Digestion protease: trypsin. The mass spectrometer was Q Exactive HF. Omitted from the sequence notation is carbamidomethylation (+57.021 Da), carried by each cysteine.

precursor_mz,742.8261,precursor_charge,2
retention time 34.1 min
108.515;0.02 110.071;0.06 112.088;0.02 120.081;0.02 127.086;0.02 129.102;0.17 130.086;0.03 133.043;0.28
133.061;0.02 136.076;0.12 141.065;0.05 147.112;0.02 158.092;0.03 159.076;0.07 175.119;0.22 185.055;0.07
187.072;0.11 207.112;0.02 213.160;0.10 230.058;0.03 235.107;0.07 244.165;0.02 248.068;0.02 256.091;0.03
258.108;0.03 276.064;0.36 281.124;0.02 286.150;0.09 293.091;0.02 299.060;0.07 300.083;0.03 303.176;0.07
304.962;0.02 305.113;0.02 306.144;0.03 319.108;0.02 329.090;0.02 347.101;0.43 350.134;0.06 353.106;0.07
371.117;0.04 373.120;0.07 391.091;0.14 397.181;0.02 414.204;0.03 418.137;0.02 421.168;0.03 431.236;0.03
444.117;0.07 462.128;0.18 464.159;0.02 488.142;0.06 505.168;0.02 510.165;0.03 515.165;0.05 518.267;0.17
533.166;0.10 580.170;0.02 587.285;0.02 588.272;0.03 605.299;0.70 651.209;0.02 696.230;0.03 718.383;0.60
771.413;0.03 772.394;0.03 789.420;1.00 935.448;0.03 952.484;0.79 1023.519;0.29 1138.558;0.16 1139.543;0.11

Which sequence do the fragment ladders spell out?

The precursor has m/z 742.8261 and charge 2+, which gives a neutral mass of 1483.638 Da.

y ions in order from the C-terminus, measured from water plus a proton (19.018):
y1 175.119: +156.101 = R
y2 303.176: +128.057 = Q
y3 431.236: +128.060 = Q
y4 518.267: +87.031 = S
y5 605.299: +87.032 = S
y6 718.383: +113.084 = L/I
y7 789.420: +71.037 = A
y8 952.484: +163.064 = Y
y9 1023.519: +71.035 = A
From the last y ion to the whole peptide (MH+): 461.13 = residues not identified by this step

b series from the N-terminal end, starting value H+ (1.007):
b 187.072: +186.065 = a gap that could be W, or A + D, or E + G
b 347.101: +160.029 = C(+57.02)
b 462.128: +115.027 = D
b 533.166: +71.038 = A
b 696.230: +163.064 = Y

That gives <gap 186.065>CDAYALSSQQR; these steps do not settle the rest. Read L as L or I.

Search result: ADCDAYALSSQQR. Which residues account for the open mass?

AD accounts for the 186.065 gap (calc. 186.064).
Calculated mass 1483.636 Da; observed 1483.638 Da.

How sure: 0.99
Marked peaks: 112.09 is imm. R-NH3, 133.04 is imm. C(cam), 136.08 is imm. Y, 158.09 is y1-NH3, 159.08 is a2, 175.12 is y1, 187.07 is b2, 207.11 is internal AY-CO, 235.11 is internal AY, 248.07 is internal DC-CO, 276.06 is internal DC, 286.15 is y2-NH3, 303.18 is y2, 306.14 is internal AYA, 319.11 is a3, 329.09 is b3-H2O, 347.10 is b3, 350.13 is internal DAY, 391.09 is internal DCD, 414.20 is y3-NH3, 421.17 is internal DAYA, 431.24 is y3, 444.12 is b4-H2O, 462.13 is b4, 505.17 is a5, 510.17 is internal CDAY, 518.27 is y4, 533.17 is b5, 587.29 is y5-H2O, 588.27 is y5-NH3, 605.30 is y5, 696.23 is b6, 718.38 is y6, 771.41 is y7-H2O, 772.39 is y7-NH3, 789.42 is y7, 935.45 is y8-NH3, 952.48 is y8, 1023.52 is y9